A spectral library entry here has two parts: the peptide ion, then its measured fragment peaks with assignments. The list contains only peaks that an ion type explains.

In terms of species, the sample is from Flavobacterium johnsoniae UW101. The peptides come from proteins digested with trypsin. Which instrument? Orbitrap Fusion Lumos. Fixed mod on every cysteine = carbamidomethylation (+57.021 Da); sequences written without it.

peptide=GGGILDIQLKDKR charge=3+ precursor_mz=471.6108
143.117	423 [GI-CO internal]
171.112	41 [GI internal]
172.071	94 [b3+]
175.118	216 [y1+]
201.123	151 [LD-CO internal]
214.154	36 [IQ-CO internal]
229.118	170 [LD internal]
242.150	108 [IQ internal]
242.186	48 [LK internal]
257.160	293 [a4+]
285.155	91 [b4+]
303.213	999 [y2+]
342.202	79 [ILD internal]
357.177	81 [DIQ internal]
370.244	82 [QLK internal]
385.236	50 [y6-H2O++]
385.729	67 [y6-NH3++]
394.243	66 [y6++]
418.239	52 [y3+]
450.784	345 [y7++]
499.785	45 [y8-NH3++]
508.298	323 [y8++]
546.336	176 [y4+]
555.836	81 [y9-H2O++]
564.839	585 [y9++]
659.418	258 [y5+]
770.450	78 [y6-NH3+]
787.478	199 [y6+]
900.565	98 [y7+]
1015.589	126 [y8+]
Chance of being right: 0.99

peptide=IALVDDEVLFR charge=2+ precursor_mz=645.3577
120.080	24 [immonium F]
157.133	293 [a2+]
175.118	113 [y1+]
185.128	659 [b2+]
185.164	178 [LV-CO internal]
213.159	109 [LV internal]
298.211	237 [b3+]
322.187	42 [y2+]
418.242	37 [y3-NH3+]
534.338	101 [y4+]
663.381	180 [y5+]
778.405	232 [y6+]
893.433	999 [y7+]
992.501	718 [y8+]
1105.583	437 [y9+]
1176.620	250 [y10+]
Chance of being right: 0.99

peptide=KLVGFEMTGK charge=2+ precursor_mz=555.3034
120.080	140 [immonium F]
129.102	999 [y1-H2O+]
130.086	38 [y1-NH3+]
147.112	136 [y1+]
186.124	40 [y2-H2O+]
204.133	157 [y2+]
205.096	44 [GF internal]
224.175	84 [b2-H2O+]
225.159	70 [b2-NH3+]
242.186	89 [b2+]
305.181	170 [y3+]
323.243	74 [b3-H2O+]
334.139	104 [GFE internal]
436.221	109 [y4+]
546.298	45 [parent-H2O++]
565.264	87 [y5+]
712.332	77 [y6+]
769.353	382 [y7+]
851.400	46 [y8-NH3+]
868.421	596 [y8+]
981.506	241 [y9+]
Chance of being right: 0.99